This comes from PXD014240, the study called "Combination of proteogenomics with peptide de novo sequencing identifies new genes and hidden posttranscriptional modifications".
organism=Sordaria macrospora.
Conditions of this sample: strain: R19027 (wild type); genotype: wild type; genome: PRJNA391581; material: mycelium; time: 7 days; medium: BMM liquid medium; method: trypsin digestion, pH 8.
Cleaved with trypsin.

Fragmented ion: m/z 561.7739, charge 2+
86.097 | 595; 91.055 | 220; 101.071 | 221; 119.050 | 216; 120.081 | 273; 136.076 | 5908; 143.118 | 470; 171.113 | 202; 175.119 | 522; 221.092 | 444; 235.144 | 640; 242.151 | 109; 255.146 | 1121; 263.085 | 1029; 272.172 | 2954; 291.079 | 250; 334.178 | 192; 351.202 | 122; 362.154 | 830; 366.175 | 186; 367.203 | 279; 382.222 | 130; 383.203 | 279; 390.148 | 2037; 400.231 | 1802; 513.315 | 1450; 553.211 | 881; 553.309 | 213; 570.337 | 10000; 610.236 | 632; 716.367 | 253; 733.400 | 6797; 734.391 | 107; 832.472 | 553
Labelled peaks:
y1 +R 175.119
y2 +P 272.172
y3 +Q 400.231
y4 +L 513.315
y5 +G 570.337
y6 +Y 733.400
y6^2 367.203
y7 +V 832.472
b2 +C(pyrocam)F 291.079
b3 +V 390.148
b4 +Y 553.211
b5 +G 610.236
y2-17 255.146
y3-18 382.222
y3-17 383.203
y5-17 553.309
y6-17 716.367
a2 263.085
a3 362.154
int. GL-28 143.118
int. GL 171.113
int. YG 221.092
int. LQ 242.151
int. YGL 334.178
imm(L/I) 86.097
imm(Q) 101.071
imm(F) 120.081
imm(Y) 136.076
Proposed peptide: C(pyrocam)FVYGLQPR 75% / other 25%
Precursor neutral mass: 1121.533 Da